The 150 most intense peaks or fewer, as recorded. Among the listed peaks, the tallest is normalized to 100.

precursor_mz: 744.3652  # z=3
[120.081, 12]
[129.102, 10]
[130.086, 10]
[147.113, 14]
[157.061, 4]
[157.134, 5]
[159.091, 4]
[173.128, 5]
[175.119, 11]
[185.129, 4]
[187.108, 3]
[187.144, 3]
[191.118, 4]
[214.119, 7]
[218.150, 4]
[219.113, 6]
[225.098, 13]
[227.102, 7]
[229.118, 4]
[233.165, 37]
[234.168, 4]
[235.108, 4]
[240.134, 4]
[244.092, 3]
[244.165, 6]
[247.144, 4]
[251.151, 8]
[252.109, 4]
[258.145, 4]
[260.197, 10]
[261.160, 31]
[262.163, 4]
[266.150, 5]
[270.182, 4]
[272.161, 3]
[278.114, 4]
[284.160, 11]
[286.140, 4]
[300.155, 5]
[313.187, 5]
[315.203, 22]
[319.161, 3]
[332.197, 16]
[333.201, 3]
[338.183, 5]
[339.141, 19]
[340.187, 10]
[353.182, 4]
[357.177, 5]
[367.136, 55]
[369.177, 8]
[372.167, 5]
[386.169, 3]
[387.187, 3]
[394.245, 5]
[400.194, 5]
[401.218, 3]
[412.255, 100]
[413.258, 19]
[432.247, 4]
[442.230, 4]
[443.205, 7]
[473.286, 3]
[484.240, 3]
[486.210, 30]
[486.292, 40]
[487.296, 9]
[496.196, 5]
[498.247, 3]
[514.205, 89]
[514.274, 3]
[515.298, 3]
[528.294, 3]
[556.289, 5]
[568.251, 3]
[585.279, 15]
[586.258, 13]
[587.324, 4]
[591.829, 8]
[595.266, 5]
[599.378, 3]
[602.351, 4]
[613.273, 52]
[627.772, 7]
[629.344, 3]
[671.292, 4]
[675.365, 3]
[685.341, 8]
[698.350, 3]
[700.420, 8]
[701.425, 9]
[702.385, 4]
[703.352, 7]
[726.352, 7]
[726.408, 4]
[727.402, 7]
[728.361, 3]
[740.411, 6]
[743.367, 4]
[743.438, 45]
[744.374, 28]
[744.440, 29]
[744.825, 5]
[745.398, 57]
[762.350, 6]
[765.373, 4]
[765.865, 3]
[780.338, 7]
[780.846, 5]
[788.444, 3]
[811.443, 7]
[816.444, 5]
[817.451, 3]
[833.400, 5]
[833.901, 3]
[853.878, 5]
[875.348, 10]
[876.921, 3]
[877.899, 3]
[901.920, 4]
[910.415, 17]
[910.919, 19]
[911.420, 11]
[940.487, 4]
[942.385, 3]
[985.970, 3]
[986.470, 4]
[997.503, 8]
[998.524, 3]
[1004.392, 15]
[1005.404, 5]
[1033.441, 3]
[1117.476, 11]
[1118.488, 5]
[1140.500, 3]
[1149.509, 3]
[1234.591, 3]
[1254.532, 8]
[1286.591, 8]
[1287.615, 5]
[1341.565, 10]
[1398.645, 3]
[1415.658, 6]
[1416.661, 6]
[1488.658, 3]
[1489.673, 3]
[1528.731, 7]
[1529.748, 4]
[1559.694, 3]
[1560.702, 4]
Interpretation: LFAFSHLESSDGEAGRDPPAK (prob. 99%)
Modified residues: none
Elemental formula: C98H147N27O33
Monoisotopic mass: 2230.0655 Da
Error: +3.7 ppm
From protein: Adhesion G protein-coupled receptor E5 (ADGRE5, P48960)
Location: 463-483
Species: Homo sapiens
Measured neutral mass: 2230.074 Da
Matched peaks:
mz,ion
412.255,y4+
233.165,a2+
261.160,b2+
315.203,y3+
910.919,b17++ M+1
413.258,y4+ M+1
910.415,b17++
332.197,b3+
147.113,y1+
120.081,imm F
911.420,b17++ M+2
129.102,y1-H2O+
130.086,y1-NH3+
997.503,y10+
1286.591,y13+
685.341,b6-H2O+
811.443,y8+
1528.731,y15+
443.205,int. AFSH
703.352,b6+
1415.658,y14+
740.411,y7+
1416.661,y14+ M+1
394.245,y4-H2O+
833.400,y16++
338.183,int. SHL
400.194,int. AGRD
816.444,b7+
372.167,int. FSH
266.150,int. PPA
234.168,a2+ M+1
262.163,b2+ M+1
901.920,b17-NH3++
218.150,y2+
940.487,y9+
986.470,y19++ M+1
675.365,a6+
985.970,y19++
333.201,b3+ M+1
788.444,a7+
1234.591,b11+
876.921,y17++
833.901,y16++ M+1
817.451,b7+ M+1

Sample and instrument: Material from Homo sapiens was analysed. The sample: clinical group: histologically normal; time: adult; material: monocytes; extract: basic reversed-phase peptide fractionation; method: basic reversed-phase fractionation, LTQ Orbitrap Elite; fraction: 20. Fragmentation technique: HCD.